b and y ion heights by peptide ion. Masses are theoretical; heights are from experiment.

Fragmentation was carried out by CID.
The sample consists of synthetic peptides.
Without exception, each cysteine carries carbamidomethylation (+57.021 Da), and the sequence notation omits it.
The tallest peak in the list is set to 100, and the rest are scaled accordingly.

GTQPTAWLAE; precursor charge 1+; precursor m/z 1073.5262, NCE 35
moz = 518.261 relInt = 9 assignment = y4
moz = 556.273 relInt = 10 assignment = b6
moz = 589.298 relInt = 2 assignment = y5
moz = 742.352 relInt = 51 assignment = b7
moz = 787.398 relInt = 62 assignment = y7
moz = 855.436 relInt = 100 assignment = b8
moz = 915.457 relInt = 10 assignment = y8
moz = 926.473 relInt = 91 assignment = b9
moz = 1016.505 relInt = 1 assignment = y9

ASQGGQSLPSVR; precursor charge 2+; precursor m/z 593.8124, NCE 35
moz = 175.119 relInt = 2 assignment = y1
moz = 344.156 relInt = 2 assignment = b4
moz = 361.219 relInt = 3 assignment = y3
moz = 401.178 relInt = 1 assignment = b5
moz = 458.272 relInt = 100 assignment = y4
moz = 514.778 relInt = 23 assignment = y10^2+
moz = 529.237 relInt = 7 assignment = b6
moz = 558.294 relInt = 5 assignment = y11^2+
moz = 571.356 relInt = 12 assignment = y5
moz = 616.269 relInt = 2 assignment = b7
moz = 658.388 relInt = 21 assignment = y6
moz = 729.353 relInt = 25 assignment = b8
moz = 786.447 relInt = 6 assignment = y7
moz = 826.405 relInt = 2 assignment = b9
moz = 843.468 relInt = 9 assignment = y8
moz = 900.490 relInt = 25 assignment = y9
moz = 1012.506 relInt = 4 assignment = b11

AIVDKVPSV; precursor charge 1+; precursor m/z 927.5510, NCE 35
moz = 399.224 relInt = 3 assignment = b4
moz = 527.319 relInt = 18 assignment = b5
moz = 529.334 relInt = 1 assignment = y5
moz = 626.387 relInt = 100 assignment = b6
moz = 723.440 relInt = 2 assignment = b7
moz = 810.472 relInt = 2 assignment = b8

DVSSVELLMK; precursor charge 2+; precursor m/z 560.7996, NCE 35
moz = 215.103 relInt = 22 assignment = b2
moz = 278.153 relInt = 12 assignment = y2
moz = 302.135 relInt = 5 assignment = b3
moz = 389.167 relInt = 2 assignment = b4
moz = 391.237 relInt = 6 assignment = y3
moz = 453.752 relInt = 9 assignment = y8^2+
moz = 488.235 relInt = 6 assignment = b5
moz = 503.286 relInt = 1 assignment = y9^2+
moz = 504.321 relInt = 6 assignment = y4
moz = 617.278 relInt = 3 assignment = b6
moz = 633.364 relInt = 20 assignment = y5
moz = 730.362 relInt = 4 assignment = b7
moz = 732.432 relInt = 11 assignment = y6
moz = 819.464 relInt = 15 assignment = y7
moz = 843.446 relInt = 11 assignment = b8
moz = 906.496 relInt = 100 assignment = y8
moz = 974.486 relInt = 11 assignment = b9

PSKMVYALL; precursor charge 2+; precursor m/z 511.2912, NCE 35
moz = 185.092 relInt = 5 assignment = b2
moz = 245.186 relInt = 12 assignment = y2
moz = 313.187 relInt = 4 assignment = b3
moz = 316.223 relInt = 2 assignment = y3
moz = 389.202 relInt = 7 assignment = b7^2+
moz = 444.228 relInt = 3 assignment = b4
moz = 445.744 relInt = 100 assignment = b8^2+
moz = 479.286 relInt = 15 assignment = y4
moz = 543.296 relInt = 19 assignment = b5
moz = 578.355 relInt = 2 assignment = y5
moz = 706.359 relInt = 13 assignment = b6
moz = 777.396 relInt = 22 assignment = b7
moz = 837.490 relInt = 4 assignment = y7
moz = 890.480 relInt = 13 assignment = b8
moz = 924.522 relInt = 3 assignment = y8

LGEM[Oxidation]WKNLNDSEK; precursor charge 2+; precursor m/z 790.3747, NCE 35
moz = 276.155 relInt = 8 assignment = y2
moz = 363.187 relInt = 69 assignment = y3
moz = 447.191 relInt = 15 assignment = b4
moz = 474.243 relInt = 8 assignment = y8^2+
moz = 478.214 relInt = 23 assignment = y4
moz = 592.257 relInt = 38 assignment = y5
moz = 609.285 relInt = 15 assignment = b10^2+
moz = 633.270 relInt = 23 assignment = b5
moz = 640.801 relInt = 54 assignment = y10^2+
moz = 705.341 relInt = 62 assignment = y6
moz = 733.833 relInt = 31 assignment = y12^2+
moz = 761.365 relInt = 46 assignment = b6
moz = 819.384 relInt = 100 assignment = y7
moz = 875.408 relInt = 15 assignment = b7
moz = 947.479 relInt = 54 assignment = y8
moz = 988.492 relInt = 23 assignment = b8
moz = 1102.535 relInt = 15 assignment = b9
moz = 1133.559 relInt = 38 assignment = y9
moz = 1217.562 relInt = 46 assignment = b10
moz = 1433.637 relInt = 15 assignment = b12

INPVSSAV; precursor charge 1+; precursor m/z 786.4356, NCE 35
moz = 228.134 relInt = 1 assignment = b2
moz = 325.187 relInt = 2 assignment = b3
moz = 363.187 relInt = 2 assignment = y4
moz = 424.255 relInt = 17 assignment = b4
moz = 511.287 relInt = 8 assignment = b5
moz = 559.309 relInt = 84 assignment = y6
moz = 598.320 relInt = 21 assignment = b6
moz = 669.357 relInt = 100 assignment = b7
moz = 673.352 relInt = 1 assignment = y7

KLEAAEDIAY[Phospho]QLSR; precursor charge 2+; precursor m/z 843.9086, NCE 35
moz = 242.186 relInt = 2 assignment = b2
moz = 262.151 relInt = 6 assignment = y2
moz = 371.229 relInt = 13 assignment = b3
moz = 375.235 relInt = 7 assignment = y3
moz = 379.190 relInt = 2 assignment = b7^2+
moz = 442.266 relInt = 14 assignment = b4
moz = 465.726 relInt = 2 assignment = y7^2+
moz = 471.251 relInt = 3 assignment = b9^2+
moz = 503.294 relInt = 18 assignment = y4
moz = 513.303 relInt = 19 assignment = b5
moz = 523.239 relInt = 2 assignment = y8^2+
moz = 587.761 relInt = 4 assignment = y9^2+
moz = 592.765 relInt = 3 assignment = b10^2+
moz = 623.279 relInt = 2 assignment = y10^2+
moz = 642.346 relInt = 27 assignment = b6
moz = 656.795 relInt = 4 assignment = b11^2+
moz = 658.798 relInt = 3 assignment = y11^2+
moz = 713.337 relInt = 6 assignment = b12^2+
moz = 723.319 relInt = 6 assignment = y12^2+
moz = 746.323 relInt = 48 assignment = y5
moz = 757.373 relInt = 55 assignment = b7
moz = 779.861 relInt = 13 assignment = y13^2+
moz = 817.360 relInt = 100 assignment = y6
moz = 870.457 relInt = 27 assignment = b8
moz = 930.444 relInt = 87 assignment = y7
moz = 941.494 relInt = 21 assignment = b9
moz = 1045.471 relInt = 81 assignment = y8
moz = 1174.514 relInt = 38 assignment = y9
moz = 1184.523 relInt = 15 assignment = b10
moz = 1245.551 relInt = 60 assignment = y10
moz = 1312.582 relInt = 8 assignment = b11
moz = 1316.588 relInt = 60 assignment = y11
moz = 1425.666 relInt = 13 assignment = b12
moz = 1445.631 relInt = 20 assignment = y12
moz = 1512.698 relInt = 8 assignment = b13
moz = 1558.715 relInt = 17 assignment = y13